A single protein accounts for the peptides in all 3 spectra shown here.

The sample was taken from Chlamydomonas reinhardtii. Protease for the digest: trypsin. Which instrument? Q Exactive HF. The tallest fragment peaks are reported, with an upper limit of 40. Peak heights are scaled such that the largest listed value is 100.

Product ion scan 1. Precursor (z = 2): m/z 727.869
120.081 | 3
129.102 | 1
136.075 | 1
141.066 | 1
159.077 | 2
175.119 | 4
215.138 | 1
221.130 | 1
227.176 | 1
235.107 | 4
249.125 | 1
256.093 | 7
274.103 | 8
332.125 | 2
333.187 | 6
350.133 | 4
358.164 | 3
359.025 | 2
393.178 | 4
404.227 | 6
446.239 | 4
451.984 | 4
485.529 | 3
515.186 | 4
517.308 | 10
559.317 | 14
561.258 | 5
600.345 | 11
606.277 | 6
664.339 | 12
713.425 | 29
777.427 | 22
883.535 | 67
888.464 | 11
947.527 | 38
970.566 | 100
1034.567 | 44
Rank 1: ASDFSGLLM[+15.9949]LASAR
How sure: firm
Other candidates: none
Peak identities: 120.08 -> immonium F, 141.07 -> b2-18, 159.08 -> b2, 175.12 -> y1, 256.09 -> b3-18, 274.10 -> b3, 332.13 -> int(SDF-18), 333.19 -> y3, 350.13 -> int(SDF), 404.23 -> y4, 517.31 -> y5, 600.35 -> y6-64, 664.34 -> y6, 713.43 -> y7-64, 777.43 -> y7, 883.54 -> y9-64, 947.53 -> y9, 970.57 -> y10-64, 1034.57 -> y10

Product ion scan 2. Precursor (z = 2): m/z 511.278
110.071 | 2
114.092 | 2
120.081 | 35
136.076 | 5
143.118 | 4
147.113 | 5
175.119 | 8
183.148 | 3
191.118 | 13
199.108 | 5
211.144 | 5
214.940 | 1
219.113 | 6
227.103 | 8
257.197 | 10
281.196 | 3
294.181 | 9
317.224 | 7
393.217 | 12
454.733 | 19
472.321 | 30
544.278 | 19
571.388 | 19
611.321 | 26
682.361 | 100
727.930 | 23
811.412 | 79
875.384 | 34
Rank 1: LPEAAFFAR
How sure: firm
Other candidates: none
Peak identities: 120.08 -> immonium F, 175.12 -> y1, 183.15 -> a2, 191.12 -> int(AF-28), 199.11 -> int(PE-28), 211.14 -> b2, 219.11 -> int(AF), 227.10 -> int(PE), 393.22 -> y3, 454.73 -> y8(2+), 611.32 -> y5, 682.36 -> y6, 811.41 -> y7

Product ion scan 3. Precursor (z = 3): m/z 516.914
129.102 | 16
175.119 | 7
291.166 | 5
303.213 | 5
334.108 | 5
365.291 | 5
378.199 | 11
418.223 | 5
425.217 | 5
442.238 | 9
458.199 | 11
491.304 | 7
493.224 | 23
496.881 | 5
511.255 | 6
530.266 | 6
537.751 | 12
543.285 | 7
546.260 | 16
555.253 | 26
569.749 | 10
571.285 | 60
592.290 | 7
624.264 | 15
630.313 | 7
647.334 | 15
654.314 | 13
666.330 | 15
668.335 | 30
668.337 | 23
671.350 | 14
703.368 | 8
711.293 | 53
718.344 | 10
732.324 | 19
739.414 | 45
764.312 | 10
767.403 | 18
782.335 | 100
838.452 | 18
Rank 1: IGRDEPVASMDSSGK
How sure: firm
Other candidates: none
Peak identities: 129.10 -> y1-18, 291.17 -> y3, 334.11 -> int(SMD), 378.20 -> y4, 425.22 -> b4-17, 442.24 -> b4, 458.20 -> int(GRDE), 493.22 -> y5, 543.29 -> a5, 571.29 -> b5, 624.26 -> y6, 668.34 -> b6, 711.29 -> y7, 739.41 -> a7, 767.40 -> b7, 782.34 -> y8

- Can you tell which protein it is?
  Coatomer subunit beta' (CHLRE_02g118500v5, A8JGS8).

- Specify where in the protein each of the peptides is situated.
  IGRDEPVASMDSSGK (299-313), ASDFSGLLMLASAR (693-706), LPEAAFFAR (751-759).

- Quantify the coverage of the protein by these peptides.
  The protein has 982 residues and they cover 38 of them (4%).